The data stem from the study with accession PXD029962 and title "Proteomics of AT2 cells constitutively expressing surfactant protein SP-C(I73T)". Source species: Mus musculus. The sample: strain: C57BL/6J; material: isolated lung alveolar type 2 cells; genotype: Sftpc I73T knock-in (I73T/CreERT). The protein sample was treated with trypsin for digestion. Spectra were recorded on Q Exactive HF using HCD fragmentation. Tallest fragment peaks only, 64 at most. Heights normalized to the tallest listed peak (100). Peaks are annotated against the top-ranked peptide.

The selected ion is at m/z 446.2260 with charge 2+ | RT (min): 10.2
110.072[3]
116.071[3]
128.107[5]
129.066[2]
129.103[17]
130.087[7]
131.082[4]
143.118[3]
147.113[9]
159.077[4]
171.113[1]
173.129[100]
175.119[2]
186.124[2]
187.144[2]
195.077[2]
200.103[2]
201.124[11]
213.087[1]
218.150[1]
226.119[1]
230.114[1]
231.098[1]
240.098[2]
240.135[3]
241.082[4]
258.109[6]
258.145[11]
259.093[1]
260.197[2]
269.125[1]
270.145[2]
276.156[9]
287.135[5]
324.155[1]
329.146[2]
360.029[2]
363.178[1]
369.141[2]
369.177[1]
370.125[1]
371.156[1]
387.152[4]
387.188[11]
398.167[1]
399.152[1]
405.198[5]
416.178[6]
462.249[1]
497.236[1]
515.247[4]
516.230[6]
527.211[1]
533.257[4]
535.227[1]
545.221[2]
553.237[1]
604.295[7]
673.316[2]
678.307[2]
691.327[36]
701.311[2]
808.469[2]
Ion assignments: 147.113 is y1, 276.156 is y2, 405.198 is y3, 533.257 is y4, 604.295 is y5, 691.327 is y6, 201.124 is b2, 129.103 is y1-H2O, 130.087 is y1-NH3, 258.145 is y2-H2O, 387.188 is y3-H2O, 515.247 is y4-H2O, 516.230 is y4-NH3, 673.316 is y6-H2O, 270.145 is b3-H2O, 173.129 is a2, 131.082 is int SA-CO, 159.077 is int SA, 200.103 is int AQ, 230.114 is int QE-CO, 231.098 is int EE-CO, 240.098 is int QE-H2O, 241.082 is int EE-H2O, 258.109 is int QE, 259.093 is int EE, 269.125 is int SAQ-H2O, 287.135 is int SAQ, 329.146 is int AQE, 369.141 is int QEE-H2O, 387.152 is int QEE, 416.178 is int SAQE
Leading candidate: SLSAQEEK
Posterior probability: 99%
Modified residues: none
Intensity explained: 84%
From protein: Spectrin alpha chain, non-erythrocytic 1 (Sptan1, P16546)
Protein positions: 515-522
Protein's organism: Mus musculus
Observed mass: 890.437 Da